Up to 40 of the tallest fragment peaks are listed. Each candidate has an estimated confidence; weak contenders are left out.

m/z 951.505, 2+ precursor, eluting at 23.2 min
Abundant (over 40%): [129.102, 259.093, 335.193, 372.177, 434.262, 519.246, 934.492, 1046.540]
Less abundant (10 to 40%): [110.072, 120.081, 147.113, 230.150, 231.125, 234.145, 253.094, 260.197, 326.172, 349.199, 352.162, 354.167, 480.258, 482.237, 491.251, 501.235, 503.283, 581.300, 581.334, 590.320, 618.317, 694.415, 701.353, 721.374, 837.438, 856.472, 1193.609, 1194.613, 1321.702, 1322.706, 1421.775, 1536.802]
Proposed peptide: TKHDVKFPLDSTGSELK
ID confidence: near certain, 99%
Chemical formula: C84H136N22O28 | Theoretical neutral mass: 1900.9894 Da | Share of listed intensity explained: 38% | Backbone bonds with an ion: 8 of 16 | Taxon: Homo sapiens | Precursor neutral mass: 1900.995 Da
Fragment ions: y10 at 1046.54; y1-H2O at 129.10; y11 iso1 at 1194.61; y11 at 1193.61; b4 at 482.24; y12 iso1 at 1322.71; y1 at 147.11; H immonium at 110.07; y7 at 721.37; b5 at 581.30; F immonium at 120.08; int HDV at 352.16; b3-H2O at 349.20; y2 at 260.20; y12 at 1321.70; b7 at 856.47; int PLD at 326.17; int KHDV at 480.26; b2 at 230.15

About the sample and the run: Taxon: Homo sapiens. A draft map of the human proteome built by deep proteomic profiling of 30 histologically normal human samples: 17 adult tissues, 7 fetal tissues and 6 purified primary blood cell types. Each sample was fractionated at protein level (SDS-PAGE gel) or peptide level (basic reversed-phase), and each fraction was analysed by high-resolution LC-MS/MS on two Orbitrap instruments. Conditions of this sample: clinical group: histologically normal; time: fetal; material: testis; extract: SDS-PAGE gel protein fractionation; method: gel fractionation, LTQ Orbitrap Velos; fraction: 14. Protein cleavage by trypsin. Fragmentation | HCD.